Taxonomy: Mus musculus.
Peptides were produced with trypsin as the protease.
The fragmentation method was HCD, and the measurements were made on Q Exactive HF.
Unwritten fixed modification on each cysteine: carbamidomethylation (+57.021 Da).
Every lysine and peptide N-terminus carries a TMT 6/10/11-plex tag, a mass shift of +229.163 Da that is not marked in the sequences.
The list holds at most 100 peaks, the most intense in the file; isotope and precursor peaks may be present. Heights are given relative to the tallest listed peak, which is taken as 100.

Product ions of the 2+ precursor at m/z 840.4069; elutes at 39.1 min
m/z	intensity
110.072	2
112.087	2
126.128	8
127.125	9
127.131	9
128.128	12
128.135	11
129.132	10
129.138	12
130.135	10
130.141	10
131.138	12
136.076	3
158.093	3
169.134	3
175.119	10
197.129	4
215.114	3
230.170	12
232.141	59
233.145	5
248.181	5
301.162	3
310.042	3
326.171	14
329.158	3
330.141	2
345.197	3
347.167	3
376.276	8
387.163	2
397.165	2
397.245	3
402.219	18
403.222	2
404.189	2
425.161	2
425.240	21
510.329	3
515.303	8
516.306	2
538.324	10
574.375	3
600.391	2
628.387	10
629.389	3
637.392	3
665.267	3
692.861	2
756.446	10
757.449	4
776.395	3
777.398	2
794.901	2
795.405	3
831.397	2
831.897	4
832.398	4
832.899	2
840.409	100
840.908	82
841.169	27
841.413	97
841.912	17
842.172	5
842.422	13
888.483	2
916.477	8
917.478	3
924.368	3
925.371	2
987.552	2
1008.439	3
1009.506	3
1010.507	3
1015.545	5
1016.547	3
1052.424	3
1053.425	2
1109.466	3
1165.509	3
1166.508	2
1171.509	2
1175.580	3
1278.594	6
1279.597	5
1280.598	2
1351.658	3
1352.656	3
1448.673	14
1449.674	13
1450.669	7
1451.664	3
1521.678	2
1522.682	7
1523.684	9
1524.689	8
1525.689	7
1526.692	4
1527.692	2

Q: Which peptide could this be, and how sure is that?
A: GN(+0.98)LLQCVCTGN(+0.98)GR [secure, 99%]

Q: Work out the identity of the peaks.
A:
112.087	imm R-17
126.128	reporter
127.125	reporter
127.131	reporter
128.128	reporter
128.135	reporter
129.132	reporter
129.138	reporter
130.135	reporter
130.141	reporter
131.138	reporter
158.093	y1-17
175.119	y1
215.114	y2-17
230.170	cleaved tag
232.141	y2
233.145	y2+i
329.158	y3-18
330.141	y3-17
347.167	y3
387.163	y4-17
402.219	b2
403.222	b2+i
404.189	y4
515.303	b3
516.306	b3+i
600.391	a4
628.387	b4
629.389	b4+i
665.267	y6
756.446	b5
757.449	b5+i
831.397	p-18^2
831.897	p-17^2
832.398	p-17^2+i
832.899	p-17^2+2i
840.409	p^2
840.908	p^2+i
841.413	p^2+2i
841.912	p^2+3i
888.483	a6
916.477	b6
917.478	b6+i
924.368	y8
925.371	y8+i
987.552	a7
1015.545	b7
1016.547	b7+i
1052.424	y9
1053.425	y9+i
1165.509	y10
1166.508	y10+i
1175.580	b8
1278.594	y11
1279.597	y11+i
1280.598	y11+2i
1448.673	b11
1449.674	b11+i
1450.669	b11+2i
1451.664	b11+3i